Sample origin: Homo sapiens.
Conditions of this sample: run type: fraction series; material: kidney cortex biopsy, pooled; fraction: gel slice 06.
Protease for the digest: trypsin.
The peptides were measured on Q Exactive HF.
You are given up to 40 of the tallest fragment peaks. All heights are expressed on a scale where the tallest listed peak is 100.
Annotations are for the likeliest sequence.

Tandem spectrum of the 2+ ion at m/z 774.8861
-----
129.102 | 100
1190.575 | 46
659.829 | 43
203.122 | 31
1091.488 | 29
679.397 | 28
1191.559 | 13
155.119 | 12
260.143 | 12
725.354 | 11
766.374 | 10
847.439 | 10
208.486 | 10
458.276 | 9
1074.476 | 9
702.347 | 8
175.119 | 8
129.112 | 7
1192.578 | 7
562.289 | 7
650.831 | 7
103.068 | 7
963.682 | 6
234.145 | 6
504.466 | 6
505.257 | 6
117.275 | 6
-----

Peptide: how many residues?
Its length is 14 residues.

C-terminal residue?
K, lysine.

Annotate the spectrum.
y2 at 234.145 | y5 at 505.257 | y6 at 562.289 | y8 at 847.439 | y10 at 1091.488 | y11 at 1190.575 | y12^2 at 659.829 | y13^2 at 725.354 | b4 at 458.276 | b6 at 702.347 | y1-H2O at 129.102 | y10-NH3 at 1074.476 | y12-H2O^2 at 650.831 | a2 at 203.122 | precursor-NH3^2 at 766.374 | internal-MK at 260.143 | R immonium at 129.112

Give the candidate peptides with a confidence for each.
VMKVEDREGPSSSK, 0.99

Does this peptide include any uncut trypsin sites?
2; cleavage was missed after K3 and R7.

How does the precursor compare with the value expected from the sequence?
The theoretical m/z is 774.8880, which gives an error of -2.4 ppm.

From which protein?
Protein deacetylase HDAC6 (HDAC6, Q9UBN7), residues 836 to 849.